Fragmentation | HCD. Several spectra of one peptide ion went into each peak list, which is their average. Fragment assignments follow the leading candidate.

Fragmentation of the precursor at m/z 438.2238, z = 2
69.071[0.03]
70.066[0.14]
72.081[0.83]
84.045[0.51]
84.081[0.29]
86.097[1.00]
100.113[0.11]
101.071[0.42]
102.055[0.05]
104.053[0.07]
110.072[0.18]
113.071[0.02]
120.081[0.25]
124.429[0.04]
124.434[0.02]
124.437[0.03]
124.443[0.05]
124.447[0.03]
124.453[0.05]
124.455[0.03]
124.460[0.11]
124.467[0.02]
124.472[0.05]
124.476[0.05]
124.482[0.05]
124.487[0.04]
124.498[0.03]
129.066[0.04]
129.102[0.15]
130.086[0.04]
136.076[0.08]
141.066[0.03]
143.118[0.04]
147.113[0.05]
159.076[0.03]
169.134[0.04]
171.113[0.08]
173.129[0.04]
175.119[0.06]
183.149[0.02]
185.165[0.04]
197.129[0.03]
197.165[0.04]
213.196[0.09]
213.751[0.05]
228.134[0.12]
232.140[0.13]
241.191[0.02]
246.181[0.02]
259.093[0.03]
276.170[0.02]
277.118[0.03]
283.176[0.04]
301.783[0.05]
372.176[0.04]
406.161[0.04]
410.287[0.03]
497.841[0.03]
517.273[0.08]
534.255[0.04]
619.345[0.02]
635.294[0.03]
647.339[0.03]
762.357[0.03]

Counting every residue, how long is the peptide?
9 residues.

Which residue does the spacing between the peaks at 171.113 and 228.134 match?
A residue mass of 57.021, that of glycine (G), matches the observed gap of 57.021.

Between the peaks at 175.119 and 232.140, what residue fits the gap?
Gap: 57.021 | Match: glycine (G) | Residue mass: 57.021

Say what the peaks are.
175.119 y1, 232.140 y2, 517.273 y5, 762.357 y8, 171.113 b2, 228.134 b3, 143.118 a2, 86.097 Imm-L/I, 104.053 Imm-M

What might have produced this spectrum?
IGGMGLDGR - 0.99

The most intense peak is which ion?
The peak at m/z 86.097 belongs to Imm-L/I, i.e. the immonium ion of leucine or isoleucine.

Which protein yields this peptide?
Formate acetyltransferase 1 (pflB, P09373), residues 339 to 347; it is shared, with other genes numbering 1.

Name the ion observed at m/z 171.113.
mz=171.113; ion=b2; description=the first 2 residues (IG), charge 1+

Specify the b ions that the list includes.
b2 and b3.